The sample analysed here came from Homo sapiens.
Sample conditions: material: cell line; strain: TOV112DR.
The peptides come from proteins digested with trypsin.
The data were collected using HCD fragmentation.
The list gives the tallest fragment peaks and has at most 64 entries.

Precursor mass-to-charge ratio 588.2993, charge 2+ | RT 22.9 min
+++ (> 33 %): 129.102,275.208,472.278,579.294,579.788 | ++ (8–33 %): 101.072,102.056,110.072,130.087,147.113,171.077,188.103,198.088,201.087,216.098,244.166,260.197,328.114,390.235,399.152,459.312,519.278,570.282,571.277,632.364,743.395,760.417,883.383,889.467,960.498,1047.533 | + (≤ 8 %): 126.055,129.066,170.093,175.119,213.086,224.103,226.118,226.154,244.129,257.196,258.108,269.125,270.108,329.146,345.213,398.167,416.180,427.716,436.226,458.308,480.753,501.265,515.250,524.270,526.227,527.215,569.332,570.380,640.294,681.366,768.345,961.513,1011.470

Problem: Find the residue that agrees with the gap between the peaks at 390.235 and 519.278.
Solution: Between the peaks lies a gap of 129.043, matching glutamate (E), for which the residue mass is 129.043.

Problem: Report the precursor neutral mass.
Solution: First m/z − 1.00728, then × 2: 1174.584 Da.

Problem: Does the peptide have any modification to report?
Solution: No, none.

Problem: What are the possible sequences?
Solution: QSAEQLEDKK
Match confidence: 0.99

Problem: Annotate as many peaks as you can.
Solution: 101.072 (a1), 102.056 (Imm-E), 129.102 (y1-18), 130.087 (y1-17), 147.113 (y1), 188.103 (a2), 198.088 (b2-18), 201.087 (int. AE), 216.098 (b2), 244.129 (int. DK), 257.196 (y2-18), 258.108 (int. EQ), 269.125 (b3-18), 270.108 (b3-17), 275.208 (y2), 329.146 (int. AEQ), 390.235 (y3), 398.167 (b4-18), 399.152 (b4-17), 416.180 (b4), 436.226 (y7-18(2+)), 480.753 (y8(2+)), 501.265 (y4-18), 515.250 (b9(2+)), 519.278 (y4), 524.270 (y9(2+)), 526.227 (b5-18), 527.215 (b5-17), 579.294 (p-18(2+)), 579.788 (p-17(2+)), 632.364 (y5), 640.294 (b6-17), 743.395 (y6-17), 760.417 (y6), 883.383 (b8-18), 889.467 (y7), 960.498 (y8), 1011.470 (b9-18), 1047.533 (y9)